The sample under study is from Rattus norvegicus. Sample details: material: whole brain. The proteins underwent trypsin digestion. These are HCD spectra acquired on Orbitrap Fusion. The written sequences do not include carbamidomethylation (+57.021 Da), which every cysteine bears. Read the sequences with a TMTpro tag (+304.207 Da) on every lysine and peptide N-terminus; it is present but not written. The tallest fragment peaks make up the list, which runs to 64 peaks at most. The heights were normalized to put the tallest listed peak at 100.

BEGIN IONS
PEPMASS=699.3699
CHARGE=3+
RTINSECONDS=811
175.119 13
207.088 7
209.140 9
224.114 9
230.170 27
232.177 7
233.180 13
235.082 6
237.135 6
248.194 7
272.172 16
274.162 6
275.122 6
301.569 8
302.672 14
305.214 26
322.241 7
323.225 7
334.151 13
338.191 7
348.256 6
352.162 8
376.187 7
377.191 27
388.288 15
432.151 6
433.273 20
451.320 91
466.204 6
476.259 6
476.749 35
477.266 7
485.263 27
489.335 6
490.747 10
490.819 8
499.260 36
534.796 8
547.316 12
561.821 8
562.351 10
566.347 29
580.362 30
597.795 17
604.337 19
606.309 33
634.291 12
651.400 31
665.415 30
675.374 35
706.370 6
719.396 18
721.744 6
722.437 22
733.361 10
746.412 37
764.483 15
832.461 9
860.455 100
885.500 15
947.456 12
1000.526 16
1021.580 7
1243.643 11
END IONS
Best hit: QNGAANHVDYAAEK
Match confidence: confident, 99%
Chemical formula: C78[13C]14H144N22[15N]4O29
Theoretical neutral mass: 2095.0944 Da
Error: -3.1 ppm
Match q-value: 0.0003
Species: Rattus norvegicus
Observed mass: 2095.088 Da
Residues whose order the peaks leave open: none
Explained peaks: int. HV-CO 209.140 | int. HV 237.135 | whole tag 305.214 | int. HVD 352.162 | b(1) 433.273 | y(1) 451.320 | int. NHVD 466.204 | b(7)-NH3²⁺ 490.747 | b(7)²⁺ 499.260 | b(2) 547.316 | y(2)-H2O 562.351 | y(2) 580.362 | b(9)-NH3²⁺ 597.795 | b(3) 604.337 | b(9)²⁺ 606.309 | y(3) 651.400 | b(4) 675.374 | y(4) 722.437 | b(5) 746.412 | a(6) 832.461 | b(6) 860.455 | y(5) 885.500 | y(6) 1000.526